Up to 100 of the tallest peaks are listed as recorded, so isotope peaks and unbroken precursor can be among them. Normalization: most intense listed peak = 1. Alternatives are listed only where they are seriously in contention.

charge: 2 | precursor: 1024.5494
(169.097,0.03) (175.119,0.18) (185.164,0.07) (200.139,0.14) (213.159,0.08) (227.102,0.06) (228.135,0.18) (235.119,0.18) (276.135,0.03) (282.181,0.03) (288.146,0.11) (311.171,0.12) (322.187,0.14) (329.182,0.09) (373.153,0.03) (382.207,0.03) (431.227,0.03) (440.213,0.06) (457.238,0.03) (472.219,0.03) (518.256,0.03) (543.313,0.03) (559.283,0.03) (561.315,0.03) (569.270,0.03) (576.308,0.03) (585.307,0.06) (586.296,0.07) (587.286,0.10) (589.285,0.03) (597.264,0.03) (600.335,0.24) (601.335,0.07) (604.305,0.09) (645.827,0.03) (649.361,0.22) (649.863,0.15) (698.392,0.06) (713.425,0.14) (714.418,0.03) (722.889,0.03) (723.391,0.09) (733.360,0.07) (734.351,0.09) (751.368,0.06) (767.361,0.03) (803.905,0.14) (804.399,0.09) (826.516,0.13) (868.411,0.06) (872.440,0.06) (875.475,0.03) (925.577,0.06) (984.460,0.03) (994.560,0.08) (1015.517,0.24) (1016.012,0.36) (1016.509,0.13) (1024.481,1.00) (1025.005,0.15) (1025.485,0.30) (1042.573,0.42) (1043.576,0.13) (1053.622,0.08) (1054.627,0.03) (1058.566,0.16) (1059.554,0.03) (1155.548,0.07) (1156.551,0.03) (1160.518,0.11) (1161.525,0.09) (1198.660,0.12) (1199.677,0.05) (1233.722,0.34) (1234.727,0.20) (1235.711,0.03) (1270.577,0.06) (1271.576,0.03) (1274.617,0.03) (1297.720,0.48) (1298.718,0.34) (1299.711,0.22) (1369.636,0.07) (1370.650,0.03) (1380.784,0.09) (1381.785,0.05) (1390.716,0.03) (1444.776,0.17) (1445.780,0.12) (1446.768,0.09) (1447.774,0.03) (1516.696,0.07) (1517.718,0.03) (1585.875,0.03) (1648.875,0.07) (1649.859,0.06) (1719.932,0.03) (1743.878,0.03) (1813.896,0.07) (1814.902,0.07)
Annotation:
* 200.139 = a2
* 228.135 = b2
* 276.135 = int AGF
* 311.171 = b3-H2O
* 329.182 = b3
* 373.153 = int PM(+15.99)GA
* 382.207 = b4-H2O
* 440.213 = b5-NH3
* 457.238 = b5
* 472.219 = int PM(+15.99)GAV
* 543.313 = y5
* 585.307 = int PM(+15.99)GAVI
* 586.296 = b6-H2O
* 587.286 = b6-NH3
* 600.335 = y6
* 601.335 = y6 isotope
* 604.305 = b6
* 649.361 = y13^2+
* 649.863 = y13^2+ isotope
* 713.425 = y7
* 722.889 = y14^2+
* 733.360 = b7-H2O
* 734.351 = b7-NH3
* 751.368 = b7
* 826.516 = y8
* 925.577 = y9
* 1053.622 = y11
* 1054.627 = y11 isotope
* 1233.722 = y13-CH4SO
* 1234.727 = y13-CH4SO isotope
* 1297.720 = y13
* 1298.718 = y13 isotope
* 1299.711 = y13 2nd isotope
* 1380.784 = y14-CH4SO
* 1381.785 = y14-CH4SO isotope
* 1444.776 = y14
* 1445.780 = y14 isotope
* 1648.875 = y16
* 1719.932 = y17
* 1813.896 = b18-NH3
* 1814.902 = b18-NH3 isotope
Peptide candidates:
1) NLTAGFFPM(+15.99)GAVILGPDLAK - 99%
Formula: C95H150N22O26S | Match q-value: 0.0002 | Source protein: Aminotransferase (Pden_3984, A1B956) | Protein positions: 286-305 | Observed mass: 2047.084 Da | Residues the ladder does not order: N1-L2, P8-M9, G10-A11, P16-K20

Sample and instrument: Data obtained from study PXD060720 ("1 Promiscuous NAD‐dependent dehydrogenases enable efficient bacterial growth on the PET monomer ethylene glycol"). The sample derives from Paracoccus denitrificans SD1. The sample: material: cells. The protease here was trypsin. MS instrument: Orbitrap Exploris 480 | fragmentation: HCD.